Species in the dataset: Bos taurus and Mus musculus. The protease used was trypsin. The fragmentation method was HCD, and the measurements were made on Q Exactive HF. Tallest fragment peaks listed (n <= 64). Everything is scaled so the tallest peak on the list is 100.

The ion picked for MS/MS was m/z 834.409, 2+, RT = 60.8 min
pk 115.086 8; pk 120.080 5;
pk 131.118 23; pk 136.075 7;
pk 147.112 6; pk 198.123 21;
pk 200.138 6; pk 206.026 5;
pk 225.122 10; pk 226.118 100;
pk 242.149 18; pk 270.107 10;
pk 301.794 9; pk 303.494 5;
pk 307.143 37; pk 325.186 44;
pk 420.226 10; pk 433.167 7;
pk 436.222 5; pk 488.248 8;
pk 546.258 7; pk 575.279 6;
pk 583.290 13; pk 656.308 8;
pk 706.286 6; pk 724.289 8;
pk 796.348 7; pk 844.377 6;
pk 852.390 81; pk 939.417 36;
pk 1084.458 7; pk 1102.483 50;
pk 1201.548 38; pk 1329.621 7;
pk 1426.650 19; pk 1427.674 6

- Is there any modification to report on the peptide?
  Yes, it is modified: carbamidomethylation on C13.

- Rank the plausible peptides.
  1) LQPQVYSPGDYIC(+57.02)K | 0.99

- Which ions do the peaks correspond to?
  226.118: int. QP
852.390: y7
1102.483: y9
325.186: int. PQV
1201.548: y10
307.143: y2
939.417: y8
198.123: int. QP-CO
1426.650: y12
242.149: b2
583.290: y4
420.226: y3
225.122: b2-NH3
270.107: int. PGD
656.308: y11-H2O(2+)
488.248: int. PQVY
1084.458: y9-H2O
1329.621: y11
433.167: int. PGDY
136.075: immonium Y
706.286: int. PGDYIC(+57.02)
147.112: y1
575.279: int. PQVYS

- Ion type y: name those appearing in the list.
  y1, y2, y3, y4, y7, y8, y9, y10, y11 and y12.

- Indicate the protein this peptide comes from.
  Cyclic nucleotide-gated channel alpha-1 (CNGA1, Q00194, Bos taurus), residues 493 to 506 (shared; other genes: 1).